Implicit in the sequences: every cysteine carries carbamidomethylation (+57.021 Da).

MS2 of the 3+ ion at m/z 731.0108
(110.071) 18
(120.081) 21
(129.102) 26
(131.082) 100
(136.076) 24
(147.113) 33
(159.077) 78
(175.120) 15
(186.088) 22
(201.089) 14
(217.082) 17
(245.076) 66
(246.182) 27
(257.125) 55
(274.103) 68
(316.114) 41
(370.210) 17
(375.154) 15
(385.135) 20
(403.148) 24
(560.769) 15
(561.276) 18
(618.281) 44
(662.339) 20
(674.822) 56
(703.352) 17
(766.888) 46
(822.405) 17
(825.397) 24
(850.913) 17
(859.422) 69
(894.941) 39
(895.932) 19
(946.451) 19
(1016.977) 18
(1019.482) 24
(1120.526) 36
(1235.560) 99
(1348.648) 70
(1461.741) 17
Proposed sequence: SADEAGQALLN(+0.98)TGHYASEEVK, very high
Theoretical neutral mass: 2190.0077 Da; Matched intensity: 92%; Cleavages seen: 14 of 20; Precursor neutral mass: 2190.011 Da
Fragment matches: 110.071 (imm H), 129.102 (y1-H2O), 131.082 (a2), 136.076 (imm Y), 147.113 (y1), 159.077 (b2), 186.088 (int GQ), 201.089 (int EA), 217.082 (int N(+0.98)T), 245.076 (int DE), 246.182 (y2), 257.125 (int AGQ), 274.103 (b3), 316.114 (int ADE), 370.210 (int GQAL), 375.154 (a4), 385.135 (b4-H2O), 403.148 (b4), 560.769 (y10^2+), 618.281 (y11^2+), 662.339 (y6), 674.822 (y12^2+), 766.888 (y14^2+), 822.405 (y15-NH3^2+), 825.397 (y7), 850.913 (y16-NH3^2+), 859.422 (y16^2+), 894.941 (y17^2+), 1016.977 (y19^2+), 1019.482 (y9), 1120.526 (y10), 1235.560 (y11), 1348.648 (y12), 1461.741 (y13)

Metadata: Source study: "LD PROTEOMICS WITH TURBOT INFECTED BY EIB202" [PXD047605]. The biological source of the sample is Scophthalmus maximus. Conditions of this sample: material: liver lipid droplets; time: 48 hours post-injection; treatment: PBS injection (control). Protein cleavage by trypsin. Acquired on Q Exactive HF with HCD.